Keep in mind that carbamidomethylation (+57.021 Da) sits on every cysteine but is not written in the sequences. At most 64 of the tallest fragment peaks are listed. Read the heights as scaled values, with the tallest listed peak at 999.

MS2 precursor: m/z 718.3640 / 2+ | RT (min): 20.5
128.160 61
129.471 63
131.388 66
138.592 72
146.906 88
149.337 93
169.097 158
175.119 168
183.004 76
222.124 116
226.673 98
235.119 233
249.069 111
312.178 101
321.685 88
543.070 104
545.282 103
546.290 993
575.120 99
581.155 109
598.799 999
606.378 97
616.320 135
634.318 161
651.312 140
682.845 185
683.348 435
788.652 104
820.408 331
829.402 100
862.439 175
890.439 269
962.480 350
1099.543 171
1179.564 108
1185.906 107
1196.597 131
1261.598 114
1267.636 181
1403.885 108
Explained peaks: y1 +R 175.12, y2 +H 312.18, y4 +PH 546.29, y5 +H 683.35, y6 +H 820.41, y8 +AA 962.48, y9 +H 1099.54, y10 +P 1196.60, y10(2+) 598.80, y11 +A 1267.64, y11(2+) 634.32, y12(2+) +P 682.85, b2 +AP 169.10, b6 545.28, b7 +A 616.32, b9 +HH 890.44, b12 +PHH 1261.60, y10-NH3 1179.56, b3-H2O 222.12, a9 862.44, int. PH 235.12, int. PHAAHH 651.31
Ranking:
* APAPHAAHHPHHR (confidence 0.99)
Chemical formula: C63H90N26O14
Theoretical neutral mass: 1434.7130 Da
Precursor error: +0.3 ppm
Backbone bonds with an ion: 11 of 12

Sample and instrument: Protease: trypsin. The measurements were made on Orbitrap Fusion.